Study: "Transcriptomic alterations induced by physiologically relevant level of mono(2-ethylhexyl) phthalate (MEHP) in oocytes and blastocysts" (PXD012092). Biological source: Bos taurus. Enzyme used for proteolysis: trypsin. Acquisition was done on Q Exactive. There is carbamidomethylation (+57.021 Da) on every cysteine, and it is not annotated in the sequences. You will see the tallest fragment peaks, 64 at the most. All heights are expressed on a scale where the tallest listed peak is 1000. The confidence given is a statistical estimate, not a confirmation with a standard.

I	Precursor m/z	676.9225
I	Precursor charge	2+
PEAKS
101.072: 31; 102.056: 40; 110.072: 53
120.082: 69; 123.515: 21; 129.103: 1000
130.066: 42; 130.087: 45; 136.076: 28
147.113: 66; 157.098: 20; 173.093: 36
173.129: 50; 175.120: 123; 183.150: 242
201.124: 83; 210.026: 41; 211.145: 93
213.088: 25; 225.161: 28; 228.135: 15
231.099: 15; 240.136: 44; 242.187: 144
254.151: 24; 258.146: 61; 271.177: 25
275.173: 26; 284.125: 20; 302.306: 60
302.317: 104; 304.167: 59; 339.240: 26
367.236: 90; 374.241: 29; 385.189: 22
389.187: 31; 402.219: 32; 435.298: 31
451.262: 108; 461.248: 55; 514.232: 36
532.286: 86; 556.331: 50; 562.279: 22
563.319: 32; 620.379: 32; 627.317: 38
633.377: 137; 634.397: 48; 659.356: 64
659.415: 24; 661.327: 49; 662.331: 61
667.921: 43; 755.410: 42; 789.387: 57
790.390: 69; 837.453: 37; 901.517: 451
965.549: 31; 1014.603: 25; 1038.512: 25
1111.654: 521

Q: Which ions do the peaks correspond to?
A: 147.113 = y1+ +K; 901.517 = y7+; 451.262 = y7++; 1014.603 = y8+ +I; 1111.654 = y9+ +P; 556.331 = y9++; 620.379 = y10++ +K; 242.187 = b2+ +LK; 339.240 = b3+ +P; 965.549 = b8+; 129.103 = y1-H2O+; 130.087 = y1-NH3+; 225.161 = b2-NH3+; 435.298 = b4-NH3+; 667.921 = precursor-H2O++; 385.189 = int. PWT; 514.232 = int. PWTE; 627.317 = int. PWTEL; 755.410 = int. PWTELK; 102.056 = imm. E

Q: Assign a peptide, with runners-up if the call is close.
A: LKPIPWTELKK
Chance of being right: 0.99